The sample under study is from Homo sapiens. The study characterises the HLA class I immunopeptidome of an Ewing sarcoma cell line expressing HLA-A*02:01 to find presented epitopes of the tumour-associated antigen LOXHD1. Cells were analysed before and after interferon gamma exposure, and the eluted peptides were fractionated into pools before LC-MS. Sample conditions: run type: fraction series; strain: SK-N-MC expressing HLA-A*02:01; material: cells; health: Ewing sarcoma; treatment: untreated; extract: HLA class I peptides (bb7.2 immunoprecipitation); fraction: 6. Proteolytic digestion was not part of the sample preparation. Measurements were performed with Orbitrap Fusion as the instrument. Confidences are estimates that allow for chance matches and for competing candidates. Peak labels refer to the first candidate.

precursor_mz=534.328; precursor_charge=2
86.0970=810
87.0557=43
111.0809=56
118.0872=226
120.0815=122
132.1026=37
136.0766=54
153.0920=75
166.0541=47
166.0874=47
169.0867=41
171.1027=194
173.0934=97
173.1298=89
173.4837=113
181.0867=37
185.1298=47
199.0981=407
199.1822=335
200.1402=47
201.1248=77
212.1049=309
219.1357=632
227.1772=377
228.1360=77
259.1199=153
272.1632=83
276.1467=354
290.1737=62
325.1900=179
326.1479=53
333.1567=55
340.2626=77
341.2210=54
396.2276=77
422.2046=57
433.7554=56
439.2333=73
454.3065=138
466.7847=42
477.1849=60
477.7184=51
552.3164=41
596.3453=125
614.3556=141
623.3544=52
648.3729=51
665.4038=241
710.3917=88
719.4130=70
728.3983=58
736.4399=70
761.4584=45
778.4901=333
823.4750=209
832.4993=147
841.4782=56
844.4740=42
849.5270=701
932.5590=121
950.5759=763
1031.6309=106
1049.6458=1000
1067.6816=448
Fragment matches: 86.0970 = Imm-L/I | 950.5759 = b9 | 849.5270 = b8 | 219.1357 = y2 | 227.1772 = b2 | 199.1822 = a2 | 778.4901 = b7 | 212.1049 = int NP | 665.4038 = b6 | 118.0872 = y1 | 823.4750 = y8-H2O | 325.1900 = int INP | 832.4993 = b8-NH3 | 614.3556 = y6 | 454.3065 = b4 | 596.3453 = y6-H2O | 932.5590 = b9-H2O | 173.0934 = int AT | 710.3917 = y7-H2O | 272.1632 = y3-H2O | 201.1248 = y2-H2O | 396.2276 = int PNIA | 228.1360 = int IN | 340.2626 = b3 | 439.2333 = int INPN | 290.1737 = y3 | 728.3983 = y7 | 841.4782 = y8 | 341.2210 = int LIN | 326.1479 = int NPN | 648.3729 = b6-NH3 | 200.1402 = int IN-CO | 185.1298 = int IA | 761.4584 = b7-NH3 | 87.0557 = Imm-N
Best candidate: LLINPNIATV
Probability correct: 99%
Modifications: none | Molecular formula: C49H86N12O14 | Backbone bonds with an ion: 7 of 9 | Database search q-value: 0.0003 | From protein: Multifunctional protein CAD (CAD, P27708) | Residues: 431-440 | Precursor neutral mass: 1066.641 Da | Order not fixed by the main ion series: P5-N6